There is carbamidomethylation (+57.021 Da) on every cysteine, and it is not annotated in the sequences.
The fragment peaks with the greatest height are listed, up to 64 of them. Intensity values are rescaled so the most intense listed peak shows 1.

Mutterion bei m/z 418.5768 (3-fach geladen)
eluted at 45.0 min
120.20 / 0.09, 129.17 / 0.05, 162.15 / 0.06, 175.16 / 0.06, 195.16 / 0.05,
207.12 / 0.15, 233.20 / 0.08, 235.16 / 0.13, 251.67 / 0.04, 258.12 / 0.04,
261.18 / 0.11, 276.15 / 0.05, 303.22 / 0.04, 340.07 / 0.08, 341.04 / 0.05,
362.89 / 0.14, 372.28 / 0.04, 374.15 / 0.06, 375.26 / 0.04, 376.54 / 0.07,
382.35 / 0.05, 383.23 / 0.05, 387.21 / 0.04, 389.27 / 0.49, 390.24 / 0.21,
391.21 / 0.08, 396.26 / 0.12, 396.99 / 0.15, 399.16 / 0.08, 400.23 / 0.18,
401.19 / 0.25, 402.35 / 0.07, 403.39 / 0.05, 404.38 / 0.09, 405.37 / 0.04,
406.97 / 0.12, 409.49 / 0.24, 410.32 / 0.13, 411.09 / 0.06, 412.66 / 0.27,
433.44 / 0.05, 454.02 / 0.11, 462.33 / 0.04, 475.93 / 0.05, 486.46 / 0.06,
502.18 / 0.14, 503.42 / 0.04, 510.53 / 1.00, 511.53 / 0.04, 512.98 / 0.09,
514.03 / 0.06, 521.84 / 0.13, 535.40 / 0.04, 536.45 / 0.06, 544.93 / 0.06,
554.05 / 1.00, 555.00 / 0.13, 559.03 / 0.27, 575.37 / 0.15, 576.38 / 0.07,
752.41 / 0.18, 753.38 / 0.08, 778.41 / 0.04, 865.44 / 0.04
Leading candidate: FSIKEFILEK
Chance of being right: 99%
Mods: none | Chemical formula: C61H96N12O16 | Monoisotopic mass: 1252.7067 Da | Mass error: +1.5 ppm | Cleavages seen: 7 of 9 | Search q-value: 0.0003 | Observed mass: 1252.709 Da | Termini: one end was not made by the enzyme | Residues whose order the peaks leave open: E5-F6, E9-K10
Ions assigned: 120.20 = immonium F, 129.17 = y1-H2O, 207.12 = a2, 235.16 = b2, 258.12 = y2-H2O, 276.15 = y2, 372.28 = y3-NH3, 389.27 = y3, 412.66 = parent-H2O(3+), 433.44 = b7(2+), 454.02 = y7(2+), 502.18 = y4, 510.53 = y8(2+), 554.05 = y9(2+), 752.41 = b6, 753.38 = b6 13C, 778.41 = y6, 865.44 = b7

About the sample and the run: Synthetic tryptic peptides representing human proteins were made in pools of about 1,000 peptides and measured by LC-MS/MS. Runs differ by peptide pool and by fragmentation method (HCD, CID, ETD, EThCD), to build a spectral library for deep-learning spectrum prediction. Sample conditions: run type: standard; material: synthetic tryptic peptide pool. Instrument used: Orbitrap Fusion ETD. Fragmentation used: CID. Expect fragment mass errors of up to 0.5 m/z. Sample: chemically synthesised peptides.